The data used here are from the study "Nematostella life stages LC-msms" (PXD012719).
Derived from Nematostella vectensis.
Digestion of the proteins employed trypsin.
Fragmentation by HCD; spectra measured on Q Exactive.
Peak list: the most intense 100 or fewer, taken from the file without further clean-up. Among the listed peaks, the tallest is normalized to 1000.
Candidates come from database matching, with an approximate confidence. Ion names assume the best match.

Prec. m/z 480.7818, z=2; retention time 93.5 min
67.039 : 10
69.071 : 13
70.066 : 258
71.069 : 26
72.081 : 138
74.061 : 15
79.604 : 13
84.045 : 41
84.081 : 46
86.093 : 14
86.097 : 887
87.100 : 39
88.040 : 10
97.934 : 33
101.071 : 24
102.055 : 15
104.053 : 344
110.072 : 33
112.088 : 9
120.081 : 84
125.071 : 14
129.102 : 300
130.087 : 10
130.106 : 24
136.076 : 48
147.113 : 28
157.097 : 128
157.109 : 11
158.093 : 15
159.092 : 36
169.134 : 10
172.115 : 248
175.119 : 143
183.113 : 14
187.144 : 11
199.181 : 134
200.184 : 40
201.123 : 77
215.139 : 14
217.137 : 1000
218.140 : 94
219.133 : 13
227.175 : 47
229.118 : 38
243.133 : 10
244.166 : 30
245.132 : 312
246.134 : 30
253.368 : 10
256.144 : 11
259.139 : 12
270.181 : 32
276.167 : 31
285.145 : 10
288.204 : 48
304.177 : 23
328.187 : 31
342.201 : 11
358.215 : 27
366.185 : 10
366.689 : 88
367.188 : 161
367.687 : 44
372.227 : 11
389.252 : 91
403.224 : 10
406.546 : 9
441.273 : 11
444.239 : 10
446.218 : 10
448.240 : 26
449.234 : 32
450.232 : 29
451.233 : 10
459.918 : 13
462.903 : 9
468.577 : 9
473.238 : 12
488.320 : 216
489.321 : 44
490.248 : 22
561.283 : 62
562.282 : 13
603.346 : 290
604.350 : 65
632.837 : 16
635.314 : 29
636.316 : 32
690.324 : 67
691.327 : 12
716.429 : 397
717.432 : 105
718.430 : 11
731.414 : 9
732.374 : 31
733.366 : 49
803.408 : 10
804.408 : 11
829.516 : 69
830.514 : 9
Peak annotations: 72.081 = imm(V), 74.061 = imm(T), 86.097 = imm(L/I), 87.100 = imm(L/I) M+1, 88.040 = imm(D), 104.053 = imm(M), 112.088 = imm(R-NH3), 157.109 = y1-H2O, 158.093 = y1-NH3, 175.119 = y1, 187.144 = int(IT-CO), 199.181 = int(LL-CO), 200.184 = int(LL-CO) M+1, 201.123 = int(LD-CO), 215.139 = int(IT), 217.137 = a2, 218.140 = a2 M+1, 227.175 = int(LL), 229.118 = int(LD), 245.132 = b2, 246.134 = b2 M+1, 259.139 = y2-NH3, 276.167 = y2, 328.187 = int(LDV), 342.201 = int(LLD), 358.215 = b3, 372.227 = y3-NH3, 389.252 = y3, 441.273 = int(LLDV), 473.238 = b4, 488.320 = y4, 489.321 = y4 M+1, 603.346 = y5, 604.350 = y5 M+1, 716.429 = y6, 717.432 = y6 M+1, 718.430 = y6 M+2, 829.516 = y7, 830.514 = y7 M+1
Match: MLLDVITR
Reliability: 99%
Alternative assignments: n/a
Modified residues: none | Theoretical neutral mass: 959.5474 Da | Share of listed intensity explained: 66% | Bonds covered: 7 of 7 | Order taken from the database: none